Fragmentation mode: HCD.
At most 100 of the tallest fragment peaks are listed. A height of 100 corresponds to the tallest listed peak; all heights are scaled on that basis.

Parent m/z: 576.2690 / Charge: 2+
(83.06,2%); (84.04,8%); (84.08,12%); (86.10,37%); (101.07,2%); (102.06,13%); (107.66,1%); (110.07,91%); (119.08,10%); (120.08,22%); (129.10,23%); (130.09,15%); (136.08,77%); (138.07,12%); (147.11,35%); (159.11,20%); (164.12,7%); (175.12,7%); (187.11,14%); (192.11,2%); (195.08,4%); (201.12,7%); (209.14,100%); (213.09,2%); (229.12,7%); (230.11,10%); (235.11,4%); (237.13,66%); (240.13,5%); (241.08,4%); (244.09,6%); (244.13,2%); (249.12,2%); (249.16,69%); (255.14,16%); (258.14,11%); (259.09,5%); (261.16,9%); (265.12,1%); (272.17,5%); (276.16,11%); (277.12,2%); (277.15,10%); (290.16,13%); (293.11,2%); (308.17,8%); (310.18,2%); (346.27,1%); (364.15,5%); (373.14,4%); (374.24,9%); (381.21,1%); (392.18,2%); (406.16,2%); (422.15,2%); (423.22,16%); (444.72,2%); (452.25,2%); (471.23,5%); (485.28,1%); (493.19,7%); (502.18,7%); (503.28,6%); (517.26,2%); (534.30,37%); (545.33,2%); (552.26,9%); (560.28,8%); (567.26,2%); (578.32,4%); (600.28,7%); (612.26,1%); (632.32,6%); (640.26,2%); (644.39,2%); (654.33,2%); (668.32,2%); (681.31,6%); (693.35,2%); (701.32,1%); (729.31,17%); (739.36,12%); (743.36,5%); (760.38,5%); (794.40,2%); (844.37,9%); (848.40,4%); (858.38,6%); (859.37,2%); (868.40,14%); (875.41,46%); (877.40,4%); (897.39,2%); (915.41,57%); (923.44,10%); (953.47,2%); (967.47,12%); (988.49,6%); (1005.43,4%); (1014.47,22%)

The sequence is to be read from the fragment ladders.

The precursor is at m/z 576.2690, its charge is 2+, and its neutral mass is 1150.523 Da.

y series from the C-terminal end, starting value H2O + H+ (19.018):
y1 147.11: +128.09 = K
y2 276.16: +129.05 = E
y3 423.22: +147.06 = F
y4 552.26: +129.04 = E
y5 681.31: +129.05 = E
y6 844.37: +163.06 = Y
y7 915.41: +71.04 = A
y8 1014.47: +99.06 = V
How far from the last y ion to MH+? 137.06 = H

The b series is read from the N-terminus and starts from a proton (1.007):
b2 237.13: +236.12 = maybe H + V; order not shown
b3 308.17: +71.04 = A
b4 471.23: +163.06 = Y
b5 600.28: +129.05 = E
b6 729.31: +129.03 = E
b8 1005.43: +276.12 = maybe E + F; order not shown
Taking water and the last b ion from MH+ leaves 128.09 = K

Answer: the peptide is HVAYEEFEK, with calculated mass 1150.529 Da.

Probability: 90%
Annotated peaks: imm. E-H2O (84.04), imm. K-NH3 (84.08), imm. E (102.06), imm. H (110.07), imm. F (120.08), y1-H2O (129.10), y1-NH3 (130.09), imm. Y (136.08), y1 (147.11), a2 (209.14), int AY (235.11), b2 (237.13), int EE-H2O (241.08), int EF-CO (249.12), y2-H2O (258.14), int EE (259.09), int YE-CO (265.12), y2 (276.16), int EF (277.12), b3-H2O (290.16), int YE (293.11), b3 (308.17), int AYE (364.15), int EEF (406.16), int YEE (422.15), y3 (423.22), b4 (471.23), int AYEE (493.19), y4 (552.26), prec-H2O++ (567.26), b5 (600.28), y5 (681.31), b6 (729.31), y6 (844.37), b7-H2O (858.38), y7-H2O (897.39), y7 (915.41), b8 (1005.43), y8 (1014.47)